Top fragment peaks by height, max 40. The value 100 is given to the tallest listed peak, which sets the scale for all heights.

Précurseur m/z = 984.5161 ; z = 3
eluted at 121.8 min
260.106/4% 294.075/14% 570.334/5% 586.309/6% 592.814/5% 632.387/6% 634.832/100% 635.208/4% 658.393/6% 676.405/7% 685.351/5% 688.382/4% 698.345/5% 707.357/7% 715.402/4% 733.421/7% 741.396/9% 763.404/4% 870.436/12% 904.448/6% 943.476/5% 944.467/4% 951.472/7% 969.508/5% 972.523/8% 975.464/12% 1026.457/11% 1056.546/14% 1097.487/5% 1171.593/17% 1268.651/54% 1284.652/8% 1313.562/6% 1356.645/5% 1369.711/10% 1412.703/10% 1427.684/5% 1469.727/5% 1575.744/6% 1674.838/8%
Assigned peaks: 688.382 y6, 904.448 y8, 1171.593 y11, 586.309 y11^2, 1268.651 y12, 634.832 y12^2, 1369.711 y13, 685.351 y13^2, 972.523 y19^2, 951.472 b10, 1056.546 y10-18
Peptide candidates:
1. FSGSASTSLLGPPPGLLTPPVATDLSQNAR (0.60)

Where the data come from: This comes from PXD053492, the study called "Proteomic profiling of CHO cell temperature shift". The analysed material came from Cricetulus griseus. Sample conditions: strain: CHO-K1 (monoclonal antibody producing); material: cells; medium: SFM-II; treatment: temperature shift to 31 °C. The peptides come from proteins digested with trypsin. The peptide ions were fragmented by HCD; the mass spectrometer was Orbitrap Eclipse.